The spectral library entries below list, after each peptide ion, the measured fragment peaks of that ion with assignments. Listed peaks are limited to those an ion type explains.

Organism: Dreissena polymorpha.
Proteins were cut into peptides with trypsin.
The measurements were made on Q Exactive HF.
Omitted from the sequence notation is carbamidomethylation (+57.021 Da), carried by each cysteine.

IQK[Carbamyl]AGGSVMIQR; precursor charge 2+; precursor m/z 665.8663
175.119(39) y(1)
225.123(13) b(2)-NH3
242.149(46) b(2)
303.177(12) y(2)
413.248(11) b(3)
416.263(6) y(3)
547.299(14) y(4)
790.420(14) y(7)
847.445(73) y(8)
918.480(100) y(9)
1072.552(35) y(10)-NH3
1089.583(23) y(10)
Conf.: high

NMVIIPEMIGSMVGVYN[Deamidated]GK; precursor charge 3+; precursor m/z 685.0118
147.112(14) y(1)
185.164(12) internal VI-CO
199.108(11) internal PE-CO
204.134(49) y(2)
213.160(12) internal VI
218.095(38) a(2)
227.102(35) internal PE
246.090(57) b(2)
319.162(72) y(3)
345.158(100) b(3)
358.143(20) internal PEM
458.241(55) b(4)
464.212(13) y(4)-H2O
482.224(48) y(4)
571.328(16) b(5)
638.315(60) y(6)
737.381(19) y(7)
1012.479(43) y(10)
Conf.: very high